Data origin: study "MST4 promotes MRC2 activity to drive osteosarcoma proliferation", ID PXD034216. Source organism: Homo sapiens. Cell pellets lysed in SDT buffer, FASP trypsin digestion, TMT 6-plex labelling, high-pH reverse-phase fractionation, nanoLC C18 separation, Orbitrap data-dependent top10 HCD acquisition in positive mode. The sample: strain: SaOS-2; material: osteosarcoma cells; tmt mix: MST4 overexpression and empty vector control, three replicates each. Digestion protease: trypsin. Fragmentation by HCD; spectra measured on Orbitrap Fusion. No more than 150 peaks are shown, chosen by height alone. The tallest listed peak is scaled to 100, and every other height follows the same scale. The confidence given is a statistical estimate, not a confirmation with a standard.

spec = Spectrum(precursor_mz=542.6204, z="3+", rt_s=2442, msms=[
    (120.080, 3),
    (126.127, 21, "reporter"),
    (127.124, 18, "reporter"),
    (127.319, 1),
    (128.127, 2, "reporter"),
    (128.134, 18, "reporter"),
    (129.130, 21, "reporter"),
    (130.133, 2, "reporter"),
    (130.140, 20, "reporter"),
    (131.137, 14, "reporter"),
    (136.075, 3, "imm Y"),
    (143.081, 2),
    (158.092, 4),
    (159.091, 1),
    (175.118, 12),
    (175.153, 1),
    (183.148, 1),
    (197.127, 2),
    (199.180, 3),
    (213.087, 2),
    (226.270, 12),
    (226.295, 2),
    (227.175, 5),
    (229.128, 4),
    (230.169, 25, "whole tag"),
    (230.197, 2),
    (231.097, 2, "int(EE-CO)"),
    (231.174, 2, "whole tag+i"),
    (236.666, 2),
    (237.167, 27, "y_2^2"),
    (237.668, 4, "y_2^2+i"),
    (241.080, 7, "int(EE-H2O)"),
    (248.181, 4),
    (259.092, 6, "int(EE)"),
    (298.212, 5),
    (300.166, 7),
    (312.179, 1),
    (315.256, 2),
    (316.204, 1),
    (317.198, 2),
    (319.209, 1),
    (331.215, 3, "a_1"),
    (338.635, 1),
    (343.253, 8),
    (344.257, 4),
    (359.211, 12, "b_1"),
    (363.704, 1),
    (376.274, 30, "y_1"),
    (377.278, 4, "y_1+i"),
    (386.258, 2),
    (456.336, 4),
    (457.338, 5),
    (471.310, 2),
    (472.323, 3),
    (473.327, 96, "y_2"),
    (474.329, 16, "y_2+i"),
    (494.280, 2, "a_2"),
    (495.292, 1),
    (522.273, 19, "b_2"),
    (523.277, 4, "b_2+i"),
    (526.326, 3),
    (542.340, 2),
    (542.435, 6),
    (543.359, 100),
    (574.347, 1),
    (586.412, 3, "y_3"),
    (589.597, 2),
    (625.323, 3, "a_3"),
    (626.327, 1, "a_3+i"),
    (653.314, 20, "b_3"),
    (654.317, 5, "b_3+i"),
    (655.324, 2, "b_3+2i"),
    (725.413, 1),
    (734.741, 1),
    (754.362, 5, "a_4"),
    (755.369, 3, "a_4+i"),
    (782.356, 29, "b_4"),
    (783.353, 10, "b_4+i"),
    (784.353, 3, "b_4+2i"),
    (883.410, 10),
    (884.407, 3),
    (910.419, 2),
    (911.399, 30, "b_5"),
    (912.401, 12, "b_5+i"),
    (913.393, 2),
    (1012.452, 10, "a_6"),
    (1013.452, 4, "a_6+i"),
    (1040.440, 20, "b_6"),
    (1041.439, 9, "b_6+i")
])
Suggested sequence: (+229.16)-EYMEEEIPK(+229.16)
Chance of being right: 99%
Mods: a TMT 6/10/11-plex tag on the N-terminus and a TMT 6/10/11-plex tag on K9 | Formula: C67[13C]8H118N12[15N]2O23S | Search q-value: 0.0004 | Protein match: Transformation/transcription domain-associated protein (TRRAP, Q9Y4A5) | Location: 1734-1742 | Observed mass: 1624.839 Da